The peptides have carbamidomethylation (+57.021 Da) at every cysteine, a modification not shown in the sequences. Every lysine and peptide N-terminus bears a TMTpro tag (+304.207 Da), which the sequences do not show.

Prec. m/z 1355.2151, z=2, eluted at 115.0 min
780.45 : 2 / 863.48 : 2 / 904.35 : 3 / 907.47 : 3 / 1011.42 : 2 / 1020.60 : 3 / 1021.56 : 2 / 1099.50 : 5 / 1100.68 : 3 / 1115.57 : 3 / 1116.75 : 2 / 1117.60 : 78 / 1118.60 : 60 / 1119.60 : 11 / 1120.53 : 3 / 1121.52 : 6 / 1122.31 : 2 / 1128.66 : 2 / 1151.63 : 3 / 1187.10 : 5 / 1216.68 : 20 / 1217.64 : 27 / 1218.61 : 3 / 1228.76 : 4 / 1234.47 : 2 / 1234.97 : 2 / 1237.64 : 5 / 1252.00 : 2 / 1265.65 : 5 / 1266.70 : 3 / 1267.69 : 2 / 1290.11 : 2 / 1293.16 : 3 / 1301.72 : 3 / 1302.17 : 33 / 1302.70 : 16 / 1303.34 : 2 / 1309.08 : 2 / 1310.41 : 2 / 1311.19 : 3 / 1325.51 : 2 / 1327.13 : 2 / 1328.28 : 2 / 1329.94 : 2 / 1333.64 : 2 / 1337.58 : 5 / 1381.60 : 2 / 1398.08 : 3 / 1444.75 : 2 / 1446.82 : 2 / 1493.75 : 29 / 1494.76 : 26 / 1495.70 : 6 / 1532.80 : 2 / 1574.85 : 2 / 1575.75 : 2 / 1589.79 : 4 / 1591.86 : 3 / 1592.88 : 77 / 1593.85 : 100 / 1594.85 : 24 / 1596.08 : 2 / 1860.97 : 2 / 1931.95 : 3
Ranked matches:
- DSATEVLTGSDLVPGLADALAATFA	0.90
Error: +2.8 ppm
Bond coverage: 5 of 24
Source protein: Uncharacterized protein (KY5_5325c, A0A291QFW0)
Location: 155-179
Species: Streptomyces formicae
Observed mass: 2708.416 Da
Order not fixed by the main ion series: D1-V6, L7-T8, G9-S10, D11-L12, P14-A25
Peaks accounted for: a5 at 780.45, b6 at 907.47, y12-H2O at 1099.50, y12-H2O iso1 at 1100.68, y12 at 1117.60, y12 iso1 at 1118.60, b8 at 1121.52, y13 at 1216.68, a10 at 1237.64, b10 at 1265.65, b10 iso1 at 1266.70, y15 at 1444.75, b12 at 1493.75, b12 iso1 at 1494.76, b13-H2O at 1574.85, b13 at 1592.88

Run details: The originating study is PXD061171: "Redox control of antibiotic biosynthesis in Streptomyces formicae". This one is from Streptomyces formicae. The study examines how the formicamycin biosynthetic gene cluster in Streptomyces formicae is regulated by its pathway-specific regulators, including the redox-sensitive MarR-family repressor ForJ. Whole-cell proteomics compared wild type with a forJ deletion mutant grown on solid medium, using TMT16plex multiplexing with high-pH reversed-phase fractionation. Experimental condition: material: whole-cell biomass; medium: SFM agar; time: 5 days growth. Proteolytic enzyme: trypsin. Mass spectrometer: Orbitrap Eclipse. Fragmentation method: CID. The fragment scans are low resolution (about ±0.5 m/z).